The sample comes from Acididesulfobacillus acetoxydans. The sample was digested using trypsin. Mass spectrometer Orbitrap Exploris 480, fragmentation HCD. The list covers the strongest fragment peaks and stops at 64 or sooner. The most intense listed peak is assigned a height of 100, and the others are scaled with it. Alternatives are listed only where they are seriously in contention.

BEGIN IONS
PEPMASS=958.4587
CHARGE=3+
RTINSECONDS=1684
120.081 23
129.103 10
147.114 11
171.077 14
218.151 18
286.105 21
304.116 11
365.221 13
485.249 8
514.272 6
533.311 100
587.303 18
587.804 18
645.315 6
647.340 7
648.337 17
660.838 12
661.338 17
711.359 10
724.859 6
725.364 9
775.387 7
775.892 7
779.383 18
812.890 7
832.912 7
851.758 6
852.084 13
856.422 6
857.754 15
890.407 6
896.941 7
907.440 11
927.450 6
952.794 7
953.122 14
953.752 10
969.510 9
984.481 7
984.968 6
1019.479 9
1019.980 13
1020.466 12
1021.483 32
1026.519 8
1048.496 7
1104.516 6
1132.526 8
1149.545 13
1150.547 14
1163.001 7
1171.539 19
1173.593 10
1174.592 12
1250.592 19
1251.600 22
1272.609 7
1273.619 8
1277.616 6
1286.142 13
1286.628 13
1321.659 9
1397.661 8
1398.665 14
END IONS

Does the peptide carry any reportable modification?
No modification to report.

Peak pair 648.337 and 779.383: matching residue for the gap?
Measured gap 131.046 versus residue mass 131.040: a match to methionine (M).

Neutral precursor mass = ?
It is 2872.354 Da, since (m/z − 1.00728) × 3 gives that value.

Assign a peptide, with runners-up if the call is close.
STDPGSKDKGGELGFFTQNQMDPAFAK - 99%

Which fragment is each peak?
120.081 = imm(F), 129.103 = y1-H2O, 147.114 = y1, 171.077 = b2-H2O, 218.151 = y2, 286.105 = b3-H2O, 304.116 = b3, 365.221 = y3, 533.311 = y5, 648.337 = y6, 779.383 = y7, 890.407 = y8-NH3, 907.440 = y8, 1021.483 = y9, 1104.516 = b21-H2O^2, 1132.526 = y10-NH3, 1149.545 = y10, 1150.547 = y10+i, 1250.592 = y11, 1251.600 = y11+i, 1272.609 = b13, 1273.619 = b13+i, 1397.661 = y12

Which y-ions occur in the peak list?
y1, y2, y3, y5, y6, y7, y8, y9, y10, y11 and y12.